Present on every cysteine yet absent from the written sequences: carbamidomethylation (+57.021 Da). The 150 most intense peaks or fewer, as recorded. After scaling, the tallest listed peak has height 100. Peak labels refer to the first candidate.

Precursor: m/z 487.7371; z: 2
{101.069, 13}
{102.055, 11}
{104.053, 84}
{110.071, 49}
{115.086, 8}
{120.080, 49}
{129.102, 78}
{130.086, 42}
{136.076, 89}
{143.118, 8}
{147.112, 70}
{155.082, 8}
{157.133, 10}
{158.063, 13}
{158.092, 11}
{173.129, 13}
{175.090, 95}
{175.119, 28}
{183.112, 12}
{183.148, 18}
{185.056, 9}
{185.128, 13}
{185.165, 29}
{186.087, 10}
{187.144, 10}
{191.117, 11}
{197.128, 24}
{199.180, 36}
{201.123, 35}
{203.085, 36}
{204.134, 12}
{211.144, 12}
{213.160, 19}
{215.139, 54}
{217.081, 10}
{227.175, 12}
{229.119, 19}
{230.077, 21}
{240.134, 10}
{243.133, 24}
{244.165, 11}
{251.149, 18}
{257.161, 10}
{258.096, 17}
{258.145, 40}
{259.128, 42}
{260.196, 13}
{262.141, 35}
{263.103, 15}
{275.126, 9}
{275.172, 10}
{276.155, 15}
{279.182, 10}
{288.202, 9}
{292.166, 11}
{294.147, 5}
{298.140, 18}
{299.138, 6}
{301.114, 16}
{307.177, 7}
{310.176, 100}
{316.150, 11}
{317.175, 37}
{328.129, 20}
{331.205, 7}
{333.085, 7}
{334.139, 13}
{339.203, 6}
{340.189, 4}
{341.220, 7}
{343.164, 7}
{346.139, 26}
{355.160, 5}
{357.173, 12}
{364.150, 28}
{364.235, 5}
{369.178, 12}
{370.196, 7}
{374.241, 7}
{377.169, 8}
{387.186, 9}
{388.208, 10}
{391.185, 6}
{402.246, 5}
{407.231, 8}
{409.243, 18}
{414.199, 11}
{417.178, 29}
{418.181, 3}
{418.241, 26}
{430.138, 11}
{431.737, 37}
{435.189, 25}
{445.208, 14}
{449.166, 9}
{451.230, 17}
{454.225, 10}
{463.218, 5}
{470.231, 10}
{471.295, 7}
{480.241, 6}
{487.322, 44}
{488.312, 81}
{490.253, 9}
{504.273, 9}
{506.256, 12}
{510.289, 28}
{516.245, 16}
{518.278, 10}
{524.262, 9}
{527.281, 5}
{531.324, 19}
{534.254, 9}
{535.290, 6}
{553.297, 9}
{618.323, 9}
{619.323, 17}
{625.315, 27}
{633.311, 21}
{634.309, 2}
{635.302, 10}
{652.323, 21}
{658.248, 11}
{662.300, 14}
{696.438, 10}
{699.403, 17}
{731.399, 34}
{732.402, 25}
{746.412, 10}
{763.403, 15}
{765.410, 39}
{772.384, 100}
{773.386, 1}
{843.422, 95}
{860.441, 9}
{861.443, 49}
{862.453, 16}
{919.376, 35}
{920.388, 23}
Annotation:
772.384 y6
310.176 y2
843.422 y7
175.090 a2
136.076 imm Y
104.053 imm M
129.102 y1-18
147.112 y1
120.080 imm F
130.086 y1-17
203.085 b2
364.150 internal-FDT
510.289 y4
625.315 y5
346.139 internal-FDT-18
435.189 internal-AFDT
409.243 y3
298.140 internal-DTV-18
334.139 internal-AFD
292.166 y2-18
316.150 internal-DTV
463.218 internal-FDTV
773.386 y6 M+1
Putative IDs:
- MAFDTVYK [near certain, 99%]
Molecular formula: C45H67N9O13S
Calculated monoisotopic mass: 973.4579 Da
Precursor error: +1.8 ppm
Explained intensity: 36%
Bonds covered: 7 of 7

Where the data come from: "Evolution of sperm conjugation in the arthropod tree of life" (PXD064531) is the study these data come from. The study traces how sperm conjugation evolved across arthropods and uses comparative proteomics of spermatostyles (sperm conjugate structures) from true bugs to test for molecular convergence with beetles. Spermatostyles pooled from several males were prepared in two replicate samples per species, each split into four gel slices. Experimental condition: organism: Cuerna striata; material: spermatostyles (pooled from several males); extract: SDS-PAGE gel slice, in-gel tryptic digest; fraction: gel slice 4. Proteolytic enzyme: trypsin. The data come from Orbitrap Fusion Lumos.